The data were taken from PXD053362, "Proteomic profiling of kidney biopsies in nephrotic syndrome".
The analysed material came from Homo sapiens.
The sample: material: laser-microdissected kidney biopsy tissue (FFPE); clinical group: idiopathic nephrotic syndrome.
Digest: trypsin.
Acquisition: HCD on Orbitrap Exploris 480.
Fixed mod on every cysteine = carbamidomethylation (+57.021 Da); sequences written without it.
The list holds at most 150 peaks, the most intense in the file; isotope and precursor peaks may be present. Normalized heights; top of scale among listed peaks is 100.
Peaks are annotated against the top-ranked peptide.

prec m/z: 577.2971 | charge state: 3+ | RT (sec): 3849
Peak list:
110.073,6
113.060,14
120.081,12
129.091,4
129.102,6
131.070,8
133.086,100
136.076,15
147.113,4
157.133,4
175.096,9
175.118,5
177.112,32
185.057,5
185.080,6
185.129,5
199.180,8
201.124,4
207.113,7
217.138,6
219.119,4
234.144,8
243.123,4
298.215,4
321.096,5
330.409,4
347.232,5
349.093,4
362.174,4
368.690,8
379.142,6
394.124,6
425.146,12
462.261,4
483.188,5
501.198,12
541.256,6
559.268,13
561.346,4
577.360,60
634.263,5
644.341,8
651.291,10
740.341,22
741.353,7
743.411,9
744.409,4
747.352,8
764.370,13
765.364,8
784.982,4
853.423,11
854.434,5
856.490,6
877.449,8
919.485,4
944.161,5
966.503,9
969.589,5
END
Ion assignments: 147.113 y1 | 234.144 y2 | 347.232 y3 | 462.261 y4 | 740.341 y6 | 853.423 y7 | 966.503 y8 | 644.341 y11(2+) | 651.291 b6 | 764.370 b7 | 877.449 b8 | 129.102 y1-18 | 559.268 y5-18 | 634.263 b6-17 | 747.352 b7-17 | 394.124 internal YDD | 110.073 imm(H) | 136.076 imm(Y) | 854.434 y7 M+1
Proposed peptides:
1. DNGK(+27.99)HALIIYDDLSK - 55%
2. (+27.99)-DNGKHALIIYDDLSK - 30%
3. none of these - 15%
The site of the modification is ambiguous.
Source protein: ATP synthase F(1) complex subunit alpha, mitochondrial (ATP5F1A, P25705)
Protein positions: 302-316